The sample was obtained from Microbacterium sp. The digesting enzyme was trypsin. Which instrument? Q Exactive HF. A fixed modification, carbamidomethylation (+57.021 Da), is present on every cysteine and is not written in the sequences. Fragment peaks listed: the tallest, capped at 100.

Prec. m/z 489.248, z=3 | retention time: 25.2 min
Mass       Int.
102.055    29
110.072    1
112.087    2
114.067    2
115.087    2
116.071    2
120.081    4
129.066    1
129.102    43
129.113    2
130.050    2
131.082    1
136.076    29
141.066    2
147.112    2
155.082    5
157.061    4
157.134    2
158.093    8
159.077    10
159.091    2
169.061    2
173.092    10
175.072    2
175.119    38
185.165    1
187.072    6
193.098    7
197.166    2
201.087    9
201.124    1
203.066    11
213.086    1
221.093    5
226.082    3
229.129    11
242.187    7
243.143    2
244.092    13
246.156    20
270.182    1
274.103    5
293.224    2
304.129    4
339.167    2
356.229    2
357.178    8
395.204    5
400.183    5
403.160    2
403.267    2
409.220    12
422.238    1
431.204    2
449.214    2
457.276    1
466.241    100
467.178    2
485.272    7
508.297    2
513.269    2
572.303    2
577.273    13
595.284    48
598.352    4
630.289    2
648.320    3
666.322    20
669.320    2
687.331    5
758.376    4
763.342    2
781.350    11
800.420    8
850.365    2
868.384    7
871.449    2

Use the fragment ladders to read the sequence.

The neutral mass of the precursor (m/z 489.248, 3+) is 1464.722 Da.

In the y series, reading runs from the C-terminus and begins at water plus a proton (19.018):
y1 175.119: +156.101 = R
y2 246.156: +71.037 = A
y3 409.220: +163.064 = Y
y4 466.241: +57.021 = G
y5 595.284: +129.043 = E
y6 666.322: +71.038 = A
y7 781.350: +115.028 = D
y8 868.384: +87.034 = S
From the last y ion to the intact peptide (MH+): 597.35 = residues left unassigned

Beginning at a proton (1.007), read the b ions from the N-terminus:
b2 242.187: +241.180 = a gap, perhaps K + L/I
b3 356.229: +114.042 = N
b4 485.272: +129.043 = E
b5 598.352: +113.080 = L/I
b7 800.420: +202.068 = a gap, perhaps A + M, or D + S
b8 871.449: +71.029 = A

From these steps alone: [gap 241.180]NELSDAEGYAR. L = Leu or Ile.

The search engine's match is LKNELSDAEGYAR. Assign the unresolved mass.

Gap 241.180 -> LK (241.179)
The whole peptide comes to 1464.721 Da, against 1464.722 measured.

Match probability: 0.95
Ion assignments:
ion	m/z
y4	466.241
y5	595.284
y1	175.119
immonium E	102.055
immonium Y	136.076
y2	246.156
y6	666.322
internal-NE	244.092
y5-H2O	577.273
y3	409.220
y2-NH3	229.129
internal-SD	203.066
y7	781.350
internal-DA-CO	159.077
internal-AE-CO	173.092
internal-AE	201.087
internal-NEL	357.178
b7	800.420
y1-NH3	158.093
b2	242.187
internal-GY-CO	193.098
y8	868.384
b4	485.272
internal-DA	187.072
internal-SDA	274.103
internal-GY	221.093
b5	598.352
internal-NE-H2O	226.082
y4-NH3	449.214
internal-SD-CO	175.072
b3	356.229
y8-H2O	850.365
b8	871.449
y7-H2O	763.342
internal-NEL-H2O	339.167
immonium R	129.113
b4(2+)	243.143
immonium R-NH3	112.087
a4	457.276
internal-LS	201.124